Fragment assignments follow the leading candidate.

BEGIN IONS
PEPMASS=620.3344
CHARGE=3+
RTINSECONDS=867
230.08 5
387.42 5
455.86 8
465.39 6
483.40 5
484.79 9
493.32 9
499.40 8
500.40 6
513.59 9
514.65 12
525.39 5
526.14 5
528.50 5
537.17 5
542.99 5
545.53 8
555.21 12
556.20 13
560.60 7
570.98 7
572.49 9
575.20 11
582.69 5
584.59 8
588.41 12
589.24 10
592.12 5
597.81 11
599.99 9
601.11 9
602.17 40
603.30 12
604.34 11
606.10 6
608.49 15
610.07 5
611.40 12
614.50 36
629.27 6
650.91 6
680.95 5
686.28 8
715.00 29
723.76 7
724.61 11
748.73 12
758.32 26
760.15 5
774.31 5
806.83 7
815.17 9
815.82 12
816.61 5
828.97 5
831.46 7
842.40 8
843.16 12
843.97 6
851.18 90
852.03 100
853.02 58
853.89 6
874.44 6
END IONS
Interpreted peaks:
493.32  y9++
514.65  b11++
614.50  prec-H2O+++
650.91  y14++
686.28  y15++ or b6-NH3
715.00  y16++
758.32  y17++
831.46  y7
843.16  b17++
874.44  b9
Matches: {"[+229.1629]-NSGAGSGGGGPGGAGGK[+229.1629]R": "99%"}
PTMs: a TMT 6/10/11-plex tag on the N-terminus and a TMT 6/10/11-plex tag on K17; Calculated monoisotopic mass: 1857.9811 Da; Precursor mass error: +0.1 ppm; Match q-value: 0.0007; Measured neutral mass: 1857.981 Da; Order taken from the database: G3-A4, G5-G9, G10-P11, G12-K17

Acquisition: Material from Homo sapiens was analysed. Recorded for this sample: fraction: 18. Cleaved with trypsin. MS/MS on Orbitrap Fusion Lumos, fragmentation by CID. Fragment masses are of low resolution, good to about 0.5 m/z.